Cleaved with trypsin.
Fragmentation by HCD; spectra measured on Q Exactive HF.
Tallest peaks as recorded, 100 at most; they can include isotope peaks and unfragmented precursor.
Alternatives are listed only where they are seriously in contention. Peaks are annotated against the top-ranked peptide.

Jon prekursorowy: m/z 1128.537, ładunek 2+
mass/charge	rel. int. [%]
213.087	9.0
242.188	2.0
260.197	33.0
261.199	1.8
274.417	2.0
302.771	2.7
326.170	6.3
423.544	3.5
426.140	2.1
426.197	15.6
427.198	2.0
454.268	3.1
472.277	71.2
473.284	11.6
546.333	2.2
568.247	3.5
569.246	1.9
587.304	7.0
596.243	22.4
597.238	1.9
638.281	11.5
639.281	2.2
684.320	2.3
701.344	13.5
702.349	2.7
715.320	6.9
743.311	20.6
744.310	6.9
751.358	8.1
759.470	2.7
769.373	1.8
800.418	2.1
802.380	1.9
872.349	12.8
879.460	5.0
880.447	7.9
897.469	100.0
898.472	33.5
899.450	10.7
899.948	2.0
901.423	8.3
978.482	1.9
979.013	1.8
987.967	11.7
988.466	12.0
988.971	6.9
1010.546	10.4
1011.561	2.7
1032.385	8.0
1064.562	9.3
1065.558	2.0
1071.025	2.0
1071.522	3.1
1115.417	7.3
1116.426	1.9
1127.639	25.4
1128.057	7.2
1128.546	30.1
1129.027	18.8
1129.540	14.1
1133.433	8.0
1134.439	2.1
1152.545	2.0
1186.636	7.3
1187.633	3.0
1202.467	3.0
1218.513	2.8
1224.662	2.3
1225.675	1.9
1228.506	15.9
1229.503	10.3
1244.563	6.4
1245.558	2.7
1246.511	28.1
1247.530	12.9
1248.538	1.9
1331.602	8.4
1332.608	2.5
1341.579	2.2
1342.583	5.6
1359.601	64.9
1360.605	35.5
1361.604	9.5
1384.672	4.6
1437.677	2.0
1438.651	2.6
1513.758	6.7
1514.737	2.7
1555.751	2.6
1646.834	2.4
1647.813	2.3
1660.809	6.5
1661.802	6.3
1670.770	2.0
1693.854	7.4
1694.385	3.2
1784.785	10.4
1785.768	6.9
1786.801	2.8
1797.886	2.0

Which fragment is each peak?
213.087 is int(DP); 242.188 is y2-H2O; 260.197 is y2; 261.199 is y2 M+1; 326.170 is int(PDL); 426.197 is int(PVND); 427.198 is int(PVND) M+1; 454.268 is y4-H2O; 472.277 is y4; 473.284 is y4 M+1; 568.247 is a6; 569.246 is a6 M+1; 587.304 is y5; 596.243 is b6; 638.281 is int(PVNDPD); 639.281 is int(PVNDPD) M+1; 684.320 is y6-NH3; 701.344 is y6; 702.349 is y6 M+1; 715.320 is a7; 743.311 is b7; 744.310 is b7 M+1; 800.418 is y7; 872.349 is b8; 879.460 is y8-H2O; 880.447 is y8-NH3; 897.469 is y8; 898.472 is y8 M+1; 899.450 is y15^2; 899.948 is y15^2 M+1; 978.482 is y17^2; 1010.546 is y9; 1032.385 is b9; 1071.025 is y19^2; 1071.522 is y19^2 M+1; 1115.417 is b10-H2O; 1116.426 is b10-H2O M+1; 1133.433 is b10; 1134.439 is b10 M+1; 1228.506 is b11-H2O; 1229.503 is b11-H2O M+1; 1246.511 is b11; 1331.602 is a12; 1332.608 is a12 M+1; 1341.579 is b12-H2O; 1342.583 is b12-NH3; 1359.601 is b12; 1360.605 is b12 M+1; 1361.604 is b12 M+2; 1438.651 is b13-H2O; 1513.758 is y13; 1784.785 is b16; 1797.886 is y15

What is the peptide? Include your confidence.
DGQSAHFEC[Carbamidomethyl]TLIPVNDPDLK
How sure: 99%